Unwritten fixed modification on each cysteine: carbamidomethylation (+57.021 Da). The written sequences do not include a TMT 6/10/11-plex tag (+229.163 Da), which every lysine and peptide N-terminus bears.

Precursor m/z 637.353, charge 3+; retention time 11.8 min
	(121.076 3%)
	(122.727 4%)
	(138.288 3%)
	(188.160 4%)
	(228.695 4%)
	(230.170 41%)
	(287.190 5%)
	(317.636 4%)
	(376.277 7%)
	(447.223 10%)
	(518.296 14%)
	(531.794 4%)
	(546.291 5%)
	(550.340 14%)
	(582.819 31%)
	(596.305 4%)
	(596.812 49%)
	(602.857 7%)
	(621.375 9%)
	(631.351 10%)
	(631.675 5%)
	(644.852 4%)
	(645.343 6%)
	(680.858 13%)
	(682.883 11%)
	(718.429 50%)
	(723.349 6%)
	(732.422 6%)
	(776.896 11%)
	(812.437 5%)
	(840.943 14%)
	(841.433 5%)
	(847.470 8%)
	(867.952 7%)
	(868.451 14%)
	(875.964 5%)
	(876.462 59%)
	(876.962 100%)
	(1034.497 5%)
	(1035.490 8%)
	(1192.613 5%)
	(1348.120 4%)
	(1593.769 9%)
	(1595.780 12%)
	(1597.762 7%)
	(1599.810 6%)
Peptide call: GCVCKEPASSK
Match confidence: 99%
Matched intensity: 45% | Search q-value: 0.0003 | Neutral mass: 1909.037 Da | Order not fixed by the main ion series: none
Ions assigned: 718.429: y5 | 596.812: b6(2+) | 230.170: whole tag | 550.340: y3 | 518.296: a3 | 680.858: b8(2+) | 682.883: y8(2+) | 631.351: precursor-H2O(3+) | 447.223: b2 | 621.375: y4 | 847.470: y6 | 376.277: y1 | 602.857: y7(2+) | 732.422: y9(2+) | 645.343: b7(2+) | 546.291: b3 | 812.437: y10(2+) | 1192.613: b6 | 631.675: precursor-NH3(3+) | 287.190: b1

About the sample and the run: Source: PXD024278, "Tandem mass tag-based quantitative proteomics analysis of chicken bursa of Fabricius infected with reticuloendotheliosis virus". The sample was obtained from Gallus gallus. Conditions of this sample: strain: specific-pathogen-free chicken; material: bursa of Fabricius; fraction: 5. Digestion: trypsin. Mass spectrometer Q Exactive Plus, fragmentation HCD.